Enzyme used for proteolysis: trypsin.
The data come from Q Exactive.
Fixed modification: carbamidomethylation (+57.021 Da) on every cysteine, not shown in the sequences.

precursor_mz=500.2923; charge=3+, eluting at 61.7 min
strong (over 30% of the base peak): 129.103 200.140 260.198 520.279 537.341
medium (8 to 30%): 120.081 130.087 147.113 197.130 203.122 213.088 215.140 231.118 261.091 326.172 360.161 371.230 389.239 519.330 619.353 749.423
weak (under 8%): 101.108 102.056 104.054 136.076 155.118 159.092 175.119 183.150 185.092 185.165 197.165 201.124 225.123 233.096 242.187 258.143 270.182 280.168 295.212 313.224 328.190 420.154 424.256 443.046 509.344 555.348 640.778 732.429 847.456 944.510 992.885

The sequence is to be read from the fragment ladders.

The precursor ion at m/z 500.2923 carries charge 3+, so its neutral mass is 1497.855 Da.

In the y series, reading runs from the C-terminus and begins at water plus a proton (19.018):
y1 147.113: +128.095 = K
y2 260.198: +113.085 = L/I
y3 389.239: +129.041 = E
y4 520.279: +131.040 = M
y5 619.353: +99.074 = V
y6 732.429: +113.076 = L/I
y7 847.456: +115.027 = D
y8 944.510: +97.054 = P
From the end of the y ladder to the whole peptide (MH+): 554.35 = residues left unassigned

Putting the steps together: <554.35>PDLVMELK. This is not a full sequence. I and L are not distinguished.

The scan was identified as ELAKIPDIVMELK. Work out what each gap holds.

554.35: ELAKI, 554.343 by calculation
The whole peptide comes to 1497.848 Da, against 1497.855 measured.

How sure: very strong, 99%
What each peak is:
129.103  y1-H2O+
537.341  b5-H2O+
260.198  y2+
520.279  y4+
200.140  internal AK
147.113  y1+
213.088  internal PD
261.091  internal ME
215.140  a2+
619.353  y5+
749.423  b7-H2O+
130.087  y1-NH3+
360.161  internal VME
371.230  y3-H2O+
326.172  internal IPD
389.239  y3+
104.054  immonium M
102.056  a1+
233.096  internal ME-CO
944.510  y8+
313.224  internal LAK
732.429  y6+
424.256  b4-H2O+
847.456  y7+
242.187  y2-H2O+
555.348  b5+
185.092  internal PD-CO
101.108  immonium K
225.123  b2-H2O+